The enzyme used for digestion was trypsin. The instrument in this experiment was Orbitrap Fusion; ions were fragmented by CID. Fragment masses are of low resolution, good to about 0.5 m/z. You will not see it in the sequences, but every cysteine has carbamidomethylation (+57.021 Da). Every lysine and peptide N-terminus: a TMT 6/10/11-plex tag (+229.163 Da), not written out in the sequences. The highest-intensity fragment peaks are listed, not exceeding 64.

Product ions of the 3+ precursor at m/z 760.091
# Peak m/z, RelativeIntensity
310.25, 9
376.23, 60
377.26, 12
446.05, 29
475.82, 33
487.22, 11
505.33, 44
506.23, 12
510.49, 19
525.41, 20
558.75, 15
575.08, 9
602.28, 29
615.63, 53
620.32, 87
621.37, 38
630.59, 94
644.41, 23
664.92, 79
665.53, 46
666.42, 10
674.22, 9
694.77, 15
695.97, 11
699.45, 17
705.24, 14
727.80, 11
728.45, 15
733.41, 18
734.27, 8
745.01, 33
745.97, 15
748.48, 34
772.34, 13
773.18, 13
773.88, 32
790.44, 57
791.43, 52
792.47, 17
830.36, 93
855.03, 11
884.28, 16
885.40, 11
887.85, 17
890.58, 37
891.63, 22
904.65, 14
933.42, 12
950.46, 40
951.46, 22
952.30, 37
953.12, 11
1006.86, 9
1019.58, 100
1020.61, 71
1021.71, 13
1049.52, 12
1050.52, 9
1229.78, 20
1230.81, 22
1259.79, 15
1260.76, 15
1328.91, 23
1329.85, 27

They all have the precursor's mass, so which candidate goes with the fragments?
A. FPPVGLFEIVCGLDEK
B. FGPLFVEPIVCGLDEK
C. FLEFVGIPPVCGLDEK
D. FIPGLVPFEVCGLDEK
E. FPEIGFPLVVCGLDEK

B
Matched ions (b and y): 15 for A, 19 for B, 15 for C, 16 for D and 16 for E.

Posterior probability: 99%
Explained peaks:
* 1019.58 = b7
* 630.59 = y9++
* 830.36 = b13++
* 620.32 = y3
* 664.92 = b10++
* 1020.61 = b7 M+1
* 376.23 = y1
* 790.44 = y5
* 615.63 = b9++
* 505.33 = y2
* 950.46 = y6
* 621.37 = y3 M+1
* 890.58 = b6
* 952.30 = b15++
* 475.82 = y6++
* 745.01 = b11++
* 773.88 = b12++
* 1328.91 = b10
* 644.41 = b4
* 891.63 = b6 M+1
* 525.41 = y7++
* 1229.78 = b9
* 733.41 = y4
* 558.75 = b8++
* 694.77 = y10++
* 1259.79 = y9
* 1260.76 = y9 M+1
* 933.42 = y6-NH3
* 506.23 = y2 M+1
* 1049.52 = y7
* 1050.52 = y7 M+1
* 734.27 = y4 M+1